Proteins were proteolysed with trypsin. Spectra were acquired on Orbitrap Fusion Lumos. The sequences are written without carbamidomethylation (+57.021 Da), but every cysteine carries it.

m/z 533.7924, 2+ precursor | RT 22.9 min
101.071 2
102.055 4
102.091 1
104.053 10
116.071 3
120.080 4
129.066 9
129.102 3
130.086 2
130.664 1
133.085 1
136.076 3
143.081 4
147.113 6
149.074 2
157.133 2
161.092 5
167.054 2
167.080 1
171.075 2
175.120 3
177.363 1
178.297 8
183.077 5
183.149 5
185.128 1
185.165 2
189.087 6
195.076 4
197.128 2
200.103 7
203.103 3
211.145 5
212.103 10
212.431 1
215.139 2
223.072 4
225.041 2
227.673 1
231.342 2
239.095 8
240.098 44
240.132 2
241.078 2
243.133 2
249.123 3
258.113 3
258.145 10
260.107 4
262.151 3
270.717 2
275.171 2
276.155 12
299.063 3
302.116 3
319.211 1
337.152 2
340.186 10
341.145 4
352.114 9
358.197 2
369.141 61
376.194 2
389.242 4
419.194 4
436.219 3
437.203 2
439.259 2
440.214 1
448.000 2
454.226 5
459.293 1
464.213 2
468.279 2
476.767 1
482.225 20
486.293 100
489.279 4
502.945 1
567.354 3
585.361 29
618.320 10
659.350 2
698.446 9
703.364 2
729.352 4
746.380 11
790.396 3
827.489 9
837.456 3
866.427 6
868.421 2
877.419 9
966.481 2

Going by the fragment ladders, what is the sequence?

Converting the precursor at m/z 533.7924 (2+) to neutral mass gives 1065.570 Da.

The y-ion series, read from the C-terminus, with a start of 19.018 (water plus a proton):
y1 147.113: +128.095 = K
y2 276.155: +129.042 = E
y3 389.242: +113.087 = L/I
y4 486.293: +97.051 = P
y5 585.361: +99.068 = V
y6 698.446: +113.085 = L/I
y7 827.489: +129.043 = E
Last y -> MH+ (whole peptide): 239.09 = residues left unassigned

b series, N-terminal end first, starting from the mass of a proton (1.007):
b? 240.098: +239.091 = residues left unassigned
b? 369.141: +129.043 = E
b? 482.225: +113.084 = L/I

So far the sequence reads <gap 239.091>ELVPLEK, with masses in place of the unread parts. I and L are not distinguished.

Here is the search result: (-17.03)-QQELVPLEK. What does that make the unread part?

239.091 = (-17.03)-QQ (calculated 239.091)
Its calculated mass is 1065.571 Da, and the precursor gives 1065.570.

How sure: 99%
Assigned peaks: 101.071: Imm-Q | 102.055: Imm-E | 129.102: y1-18 | 130.086: y1-17 | 147.113: y1 | 183.149: internal PL-28 | 197.128: internal VP | 211.145: internal PL | 212.103: a2 | 215.139: internal EL-28 | 223.072: b2-17 | 240.098: b2 | 243.133: internal EL | 258.145: y2-18 | 276.155: y2 | 340.186: internal PLE | 341.145: a3 | 352.114: b3-17 | 369.141: b3 | 389.242: y3 | 439.259: internal ELVP | 454.226: a4 | 464.213: b4-18 | 468.279: y4-18 | 482.225: b4 | 486.293: y4 | 567.354: y5-18 | 585.361: y5 | 698.446: y6 | 827.489: y7